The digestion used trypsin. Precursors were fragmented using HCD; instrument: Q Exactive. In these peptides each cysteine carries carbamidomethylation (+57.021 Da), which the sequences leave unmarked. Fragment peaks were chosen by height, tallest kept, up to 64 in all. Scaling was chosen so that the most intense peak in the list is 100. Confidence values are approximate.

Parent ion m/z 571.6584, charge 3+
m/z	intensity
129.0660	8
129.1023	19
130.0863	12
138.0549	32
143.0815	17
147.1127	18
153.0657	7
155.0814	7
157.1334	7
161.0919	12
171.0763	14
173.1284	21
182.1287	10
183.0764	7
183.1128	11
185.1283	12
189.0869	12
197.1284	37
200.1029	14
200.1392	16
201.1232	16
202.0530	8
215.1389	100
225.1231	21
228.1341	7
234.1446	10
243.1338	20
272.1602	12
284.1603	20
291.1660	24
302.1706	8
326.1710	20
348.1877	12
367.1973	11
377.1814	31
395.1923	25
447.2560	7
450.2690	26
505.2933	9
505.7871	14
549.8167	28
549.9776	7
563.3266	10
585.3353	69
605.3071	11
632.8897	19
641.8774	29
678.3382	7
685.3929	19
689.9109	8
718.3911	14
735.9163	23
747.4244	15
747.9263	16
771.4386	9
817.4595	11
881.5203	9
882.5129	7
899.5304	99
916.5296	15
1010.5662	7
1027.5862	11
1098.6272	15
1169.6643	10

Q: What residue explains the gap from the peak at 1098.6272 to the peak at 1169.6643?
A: Between the peaks lies a gap of 71.0371, matching alanine (A), for which the residue mass is 71.0371.

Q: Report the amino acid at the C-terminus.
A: K (lysine).

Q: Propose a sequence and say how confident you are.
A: ELTSLAAQPIRLEGSK
Posterior probability: 99%
Other candidates: n/a

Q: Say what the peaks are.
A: 147.1127: y(1), 234.1446: y(2), 291.1660: y(3), 899.5304: y(8), 450.2690: y(8)++, 1027.5862: y(9), 1098.6272: y(10), 549.8167: y(10)++, 1169.6643: y(11), 585.3353: y(11)++, 641.8774: y(12)++, 685.3929: y(13)++, 735.9163: y(14)++, 243.1338: b(2), 129.1023: y(1)-H2O, 130.0863: y(1)-NH3, 881.5203: y(8)-H2O, 1010.5662: y(9)-NH3, 505.2933: y(9)-H2O++, 505.7871: y(9)-NH3++, 225.1231: b(2)-H2O, 326.1710: b(3)-H2O, 215.1389: a(2), 143.0815: internal AA, 157.1334: internal LA-CO, 161.0919: internal TS-CO, 171.0763: internal TS-H2O, 173.1284: internal SL-CO, 183.1128: internal SL-H2O, 185.1283: internal LA, 189.0869: internal TS, 200.1029: internal AQ, 201.1232: internal SL, 272.1602: internal SLA, 284.1603: internal LTS-H2O, 302.1706: internal LTS

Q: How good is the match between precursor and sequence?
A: Taking 571.6562 as the calculated m/z, the error equals +3.8 ppm.

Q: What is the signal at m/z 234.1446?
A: m/z: 234.1446 | Ion: y(2) | Description: the last 2 residues (SK), charge 1+

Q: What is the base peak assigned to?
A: The ion a(2) accounts for m/z 215.1389: the first 2 residues (EL), charge 1+, minus CO.